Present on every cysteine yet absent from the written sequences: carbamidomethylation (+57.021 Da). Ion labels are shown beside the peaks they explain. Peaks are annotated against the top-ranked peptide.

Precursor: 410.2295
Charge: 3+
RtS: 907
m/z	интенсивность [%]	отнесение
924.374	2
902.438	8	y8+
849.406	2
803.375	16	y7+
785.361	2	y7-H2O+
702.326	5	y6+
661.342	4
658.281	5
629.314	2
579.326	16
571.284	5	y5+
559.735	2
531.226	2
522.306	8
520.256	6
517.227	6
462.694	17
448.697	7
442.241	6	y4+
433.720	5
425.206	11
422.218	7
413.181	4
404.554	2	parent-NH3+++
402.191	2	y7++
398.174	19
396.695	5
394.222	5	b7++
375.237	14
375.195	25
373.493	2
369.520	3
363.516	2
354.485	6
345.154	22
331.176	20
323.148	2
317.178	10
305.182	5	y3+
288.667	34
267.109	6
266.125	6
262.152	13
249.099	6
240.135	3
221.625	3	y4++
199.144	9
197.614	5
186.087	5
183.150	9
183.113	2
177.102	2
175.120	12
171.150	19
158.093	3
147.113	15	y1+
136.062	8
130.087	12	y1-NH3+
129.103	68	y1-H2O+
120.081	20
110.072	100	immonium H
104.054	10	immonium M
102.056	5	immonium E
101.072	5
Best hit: KVVVTMEHSAK
Estimated probability: 99%
Also possible: n/a
Chemical formula: C53H93N15O16S
Calculated monoisotopic mass: 1227.6645 Da
Intensity explained: 40%
Species: Homo sapiens
Precursor neutral mass: 1227.667 Da

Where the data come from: The material is from Homo sapiens. Sample conditions: material: brain tumor tissue; clinical group: meningioma. Proteolysis was carried out with trypsin. The instrument was Q Exactive, and the fragmentation method was HCD.